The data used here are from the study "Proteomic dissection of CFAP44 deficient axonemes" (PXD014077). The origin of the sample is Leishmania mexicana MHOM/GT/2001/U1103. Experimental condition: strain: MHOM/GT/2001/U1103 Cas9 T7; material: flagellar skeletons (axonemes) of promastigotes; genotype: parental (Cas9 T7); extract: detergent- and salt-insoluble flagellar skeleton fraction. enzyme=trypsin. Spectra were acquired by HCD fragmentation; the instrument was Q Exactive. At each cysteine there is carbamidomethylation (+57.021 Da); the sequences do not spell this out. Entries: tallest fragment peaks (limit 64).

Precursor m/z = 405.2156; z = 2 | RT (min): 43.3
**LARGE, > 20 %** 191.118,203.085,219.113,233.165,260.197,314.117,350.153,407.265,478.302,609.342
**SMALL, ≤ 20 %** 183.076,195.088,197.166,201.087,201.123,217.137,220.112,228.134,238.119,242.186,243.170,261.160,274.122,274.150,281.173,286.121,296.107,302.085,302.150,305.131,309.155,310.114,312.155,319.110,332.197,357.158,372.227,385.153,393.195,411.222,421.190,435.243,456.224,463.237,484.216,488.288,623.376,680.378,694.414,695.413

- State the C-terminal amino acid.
  Lysine, symbol K.

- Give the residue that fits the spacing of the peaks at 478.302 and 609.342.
  Gap: 131.040 | Match: methionine (M) | Residue mass: 131.040

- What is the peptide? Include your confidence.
  EAMAFLK
Match confidence: very strong, 99%

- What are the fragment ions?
  183.076 b2-H2O; 191.118 internal AF-CO; 201.087 b2; 203.085 internal AM; 219.113 internal AF; 233.165 internal FL-CO; 242.186 y2-H2O; 243.170 y2-NH3; 260.197 y2; 261.160 internal FL; 274.122 internal AMA; 314.117 b3-H2O; 332.197 internal AFL; 350.153 internal MAF; 385.153 b4-H2O; 407.265 y3; 421.190 internal AMAF; 463.237 internal MAFL; 478.302 y4; 609.342 y5; 680.378 y6

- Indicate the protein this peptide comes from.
  Ribosomal protein L1a (LMXM_08_29_1090, E9ALW4), residues 226 to 232 (shared; other genes: 1).

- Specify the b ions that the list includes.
  b2.